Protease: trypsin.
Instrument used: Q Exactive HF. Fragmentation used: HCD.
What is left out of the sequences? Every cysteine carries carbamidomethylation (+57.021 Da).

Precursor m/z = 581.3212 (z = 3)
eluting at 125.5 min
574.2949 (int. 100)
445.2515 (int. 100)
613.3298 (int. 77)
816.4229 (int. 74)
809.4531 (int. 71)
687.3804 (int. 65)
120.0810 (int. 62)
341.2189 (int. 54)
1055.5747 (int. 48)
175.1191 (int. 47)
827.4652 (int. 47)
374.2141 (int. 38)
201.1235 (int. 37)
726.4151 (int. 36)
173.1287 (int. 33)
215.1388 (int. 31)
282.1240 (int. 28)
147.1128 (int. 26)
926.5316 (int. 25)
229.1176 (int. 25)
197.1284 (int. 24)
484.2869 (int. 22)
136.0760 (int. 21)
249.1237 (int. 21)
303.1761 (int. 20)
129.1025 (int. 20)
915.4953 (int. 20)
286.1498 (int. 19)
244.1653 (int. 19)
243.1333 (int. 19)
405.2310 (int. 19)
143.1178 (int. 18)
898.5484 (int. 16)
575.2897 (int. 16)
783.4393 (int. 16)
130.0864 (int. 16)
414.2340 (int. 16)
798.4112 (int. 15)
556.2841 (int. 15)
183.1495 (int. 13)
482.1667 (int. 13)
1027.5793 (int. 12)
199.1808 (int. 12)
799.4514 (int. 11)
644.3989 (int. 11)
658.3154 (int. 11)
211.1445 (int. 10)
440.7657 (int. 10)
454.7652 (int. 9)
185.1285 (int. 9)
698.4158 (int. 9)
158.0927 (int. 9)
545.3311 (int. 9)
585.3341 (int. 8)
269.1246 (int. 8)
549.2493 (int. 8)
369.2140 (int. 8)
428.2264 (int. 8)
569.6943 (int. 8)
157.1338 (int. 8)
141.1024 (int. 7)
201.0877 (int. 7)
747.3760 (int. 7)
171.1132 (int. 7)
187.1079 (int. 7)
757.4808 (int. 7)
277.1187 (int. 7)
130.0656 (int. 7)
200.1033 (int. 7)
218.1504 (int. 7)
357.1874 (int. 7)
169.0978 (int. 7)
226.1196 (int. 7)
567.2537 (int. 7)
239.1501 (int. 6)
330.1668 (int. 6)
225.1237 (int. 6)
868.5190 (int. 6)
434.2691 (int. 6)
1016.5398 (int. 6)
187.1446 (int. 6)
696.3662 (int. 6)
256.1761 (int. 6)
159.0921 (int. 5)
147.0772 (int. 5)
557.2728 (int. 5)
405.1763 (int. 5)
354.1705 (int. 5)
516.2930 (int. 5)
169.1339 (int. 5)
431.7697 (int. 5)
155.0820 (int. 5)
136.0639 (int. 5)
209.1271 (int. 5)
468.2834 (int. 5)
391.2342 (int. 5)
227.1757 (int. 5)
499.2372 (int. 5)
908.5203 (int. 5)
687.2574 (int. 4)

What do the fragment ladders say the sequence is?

The uncharged mass of the precursor at m/z 581.3212 (3+) is 1740.942 Da.

y series (read from the C-terminus; start 19.018, water plus a proton):
y1 175.1191: +156.1013 = R
y2 303.1761: +128.0570 = Q
y3 374.2141: +71.0380 = A
y4 445.2515: +71.0374 = A
y5 574.2949: +129.0434 = E
y6 687.3804: +113.0855 = L/I
y7 816.4229: +129.0425 = E
y8 915.4953: +99.0724 = V
y9 1016.5398: +101.0445 = T
Difference between MH+ and the last y ion: 725.41 = a gap (residues unknown)

The b series goes from the N-terminus, and its starting value is a proton (1.007):
b2 256.1761: +255.1688 = perhaps R + V (order unknown)
b4 484.2869: +228.1108 = perhaps D + L/I, or E + V, or M + P (order unknown)
b5 613.3298: +129.0429 = E
b6 726.4151: +113.0853 = L/I
b7 827.4652: +101.0501 = T
b8 926.5316: +99.0664 = V
b9 1055.5747: +129.0431 = E

That gives [255.1688 Da][228.1108 Da]ELTVELEAAQR; these steps do not settle the rest. L is written for L/I.

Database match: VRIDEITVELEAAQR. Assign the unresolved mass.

- VR: calculated 255.170, observed 255.1688
- ID: calculated 228.111, observed 228.1108
The peptide's calculated mass is 1740.937 Da.

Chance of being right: 99%
Fragment annotation: 175.1191 = y1 +R, 303.1761 = y2 +Q, 374.2141 = y3 +A, 445.2515 = y4 +A, 574.2949 = y5 +E, 687.3804 = y6 +L, 816.4229 = y7 +E, 915.4953 = y8 +V, 1016.5398 = y9 +T, 256.1761 = b2 +VR, 484.2869 = b4 +ID, 613.3298 = b5 +E, 726.4151 = b6 +I, 827.4652 = b7 +T, 414.2340 = b7²⁺, 926.5316 = b8 +V, 1055.5747 = b9 +E, 158.0927 = y1-NH3, 286.1498 = y2-NH3, 357.1874 = y3-NH3, 428.2264 = y4-NH3, 556.2841 = y5-H2O, 557.2728 = y5-NH3, 798.4112 = y7-H2O, 239.1501 = b2-NH3, 120.0810 = b2-NH3²⁺, 809.4531 = b7-H2O, 405.2310 = b7-H2O²⁺, 908.5203 = b8-H2O, 454.7652 = b8-H2O²⁺, 585.3341 = a5, 698.4158 = a6, 1027.5793 = a9, 173.1287 = internal-TV-CO, 187.1446 = internal-IT-CO, 197.1284 = internal-IT-H2O, 200.1033 = internal-AQ, 201.0877 = internal-EA, 201.1235 = internal-TV, 215.1388 = internal-IT, 225.1237 = internal-EI-H2O, 229.1176 = internal-ID, 243.1333 = internal-EI, 330.1668 = internal-TVE